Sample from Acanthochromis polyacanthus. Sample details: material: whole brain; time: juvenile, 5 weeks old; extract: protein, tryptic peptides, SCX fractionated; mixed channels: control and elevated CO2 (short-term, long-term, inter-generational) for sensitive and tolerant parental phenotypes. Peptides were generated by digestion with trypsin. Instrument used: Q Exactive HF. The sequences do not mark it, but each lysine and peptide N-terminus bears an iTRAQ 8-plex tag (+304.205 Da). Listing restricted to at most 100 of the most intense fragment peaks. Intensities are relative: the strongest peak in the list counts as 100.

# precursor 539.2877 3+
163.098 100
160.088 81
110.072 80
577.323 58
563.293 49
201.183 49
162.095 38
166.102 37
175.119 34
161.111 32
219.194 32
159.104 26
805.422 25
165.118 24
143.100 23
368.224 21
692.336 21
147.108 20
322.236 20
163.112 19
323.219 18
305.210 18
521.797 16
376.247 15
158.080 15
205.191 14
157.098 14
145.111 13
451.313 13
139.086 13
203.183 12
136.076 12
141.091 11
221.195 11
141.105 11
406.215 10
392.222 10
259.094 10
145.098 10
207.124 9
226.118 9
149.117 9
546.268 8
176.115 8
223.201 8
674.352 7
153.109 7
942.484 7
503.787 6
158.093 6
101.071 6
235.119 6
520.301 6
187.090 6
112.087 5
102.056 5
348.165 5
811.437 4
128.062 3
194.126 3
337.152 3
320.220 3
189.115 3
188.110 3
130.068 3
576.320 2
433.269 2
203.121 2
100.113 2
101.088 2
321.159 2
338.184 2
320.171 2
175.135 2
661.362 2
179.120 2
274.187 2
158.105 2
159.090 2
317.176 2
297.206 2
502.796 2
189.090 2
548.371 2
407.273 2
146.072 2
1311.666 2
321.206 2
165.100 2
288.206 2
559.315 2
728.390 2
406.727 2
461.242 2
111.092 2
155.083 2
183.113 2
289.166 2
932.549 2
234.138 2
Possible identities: {"ASGGPHIEPQYR": "near certain"}
Molecular formula: C64[13C]7H110N21[15N]O21; Theoretical neutral mass: 1614.8421 Da; Mass error: -0.5 ppm; Share of listed intensity explained: 29%; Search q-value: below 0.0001; Protein: NADH dehydrogenase [ubiquinone] 1 beta subcomplex subunit 2, mitochondrial (A0A3Q1EBB7); Residues: 30-41; Organism: Acanthochromis polyacanthus; Residues whose order the peaks leave open: S2-G3, P9-Q10
Peak annotations:
110.072: Imm-H
577.323: b4
563.293: y4
175.119: y1
805.422: y6
692.336: y5
376.247: b1
136.076: Imm-Y
406.215: b6^2
546.268: y4-NH3
942.484: y7
158.093: y1-NH3
101.071: Imm-Q
520.301: b3
112.087: Imm-R-NH3
102.056: Imm-E
811.437: b6
321.159: y2-NH3
338.184: y2
320.171: y2-H2O
559.315: b4-H2O